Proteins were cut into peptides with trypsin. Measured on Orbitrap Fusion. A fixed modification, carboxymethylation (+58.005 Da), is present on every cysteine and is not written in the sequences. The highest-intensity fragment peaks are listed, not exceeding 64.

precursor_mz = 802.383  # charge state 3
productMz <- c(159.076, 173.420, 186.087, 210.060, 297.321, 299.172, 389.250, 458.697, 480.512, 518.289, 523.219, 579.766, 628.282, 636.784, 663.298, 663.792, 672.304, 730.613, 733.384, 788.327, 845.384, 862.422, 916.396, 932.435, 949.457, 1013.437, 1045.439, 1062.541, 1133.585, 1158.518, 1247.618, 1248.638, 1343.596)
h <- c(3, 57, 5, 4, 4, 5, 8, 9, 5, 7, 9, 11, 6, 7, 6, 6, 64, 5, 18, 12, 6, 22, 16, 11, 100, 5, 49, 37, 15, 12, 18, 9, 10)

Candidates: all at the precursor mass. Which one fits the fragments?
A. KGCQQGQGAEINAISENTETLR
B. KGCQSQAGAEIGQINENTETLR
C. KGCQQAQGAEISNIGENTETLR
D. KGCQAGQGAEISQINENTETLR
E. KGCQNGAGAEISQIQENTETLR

Option A. Per candidate, the matched b and y ions number 18 for A, 4 for B, 4 for C, 5 for D and 4 for E.

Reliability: 99%
Peak identities: 949.457 (y8), 672.304 (b13++), 1045.439 (b10), 1062.541 (y9), 862.422 (y7), 1247.618 (y11), 733.384 (y6), 916.396 (b9), 1133.585 (y10), 788.327 (b7), 1158.518 (b11), 579.766 (b11++), 932.435 (y8-NH3), 1343.596 (b13), 523.219 (b10++), 458.697 (b9++), 389.250 (y3), 636.784 (b12++), 518.289 (y4), 845.384 (y7-NH3), 628.282 (b12-NH3++), 663.792 (b13-NH3++), 663.298 (b13-H2O++), 299.172 (int(INA)), 186.087 (int(QG))